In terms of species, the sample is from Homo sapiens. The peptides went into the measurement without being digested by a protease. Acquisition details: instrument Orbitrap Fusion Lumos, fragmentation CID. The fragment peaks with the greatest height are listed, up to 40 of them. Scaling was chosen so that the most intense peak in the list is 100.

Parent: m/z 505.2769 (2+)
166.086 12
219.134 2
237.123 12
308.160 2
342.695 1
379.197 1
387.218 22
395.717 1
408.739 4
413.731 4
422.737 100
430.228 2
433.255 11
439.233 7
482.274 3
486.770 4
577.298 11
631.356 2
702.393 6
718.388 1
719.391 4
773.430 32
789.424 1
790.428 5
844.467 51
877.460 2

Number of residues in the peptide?
Number of residues: 9.

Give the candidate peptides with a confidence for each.
1. RYIPTAAAF | very high, 99%

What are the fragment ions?
166.09 → y1
237.12 → y2
308.16 → y3
342.70 → b6-H2O++
379.20 → y4
387.22 → b7++
413.73 → b8-H2O++
422.74 → b8++
433.26 → b3
577.30 → y6
631.36 → b5
702.39 → b6
773.43 → b7
844.47 → b8

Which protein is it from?
Protein transport protein Sec61 subunit alpha isoform 2 (SEC61A2, Q9H9S3), residues 415 to 423 (not unique: other genes encoding it, 1).

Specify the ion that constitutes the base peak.
m/z 422.737 is identified as b8++, representing the first 8 residues (RYIPTAAA), charge 2+.

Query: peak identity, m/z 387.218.
The ion observed at m/z 387.218 is b7++. It represents the first 7 residues (RYIPTAA), charge 2+.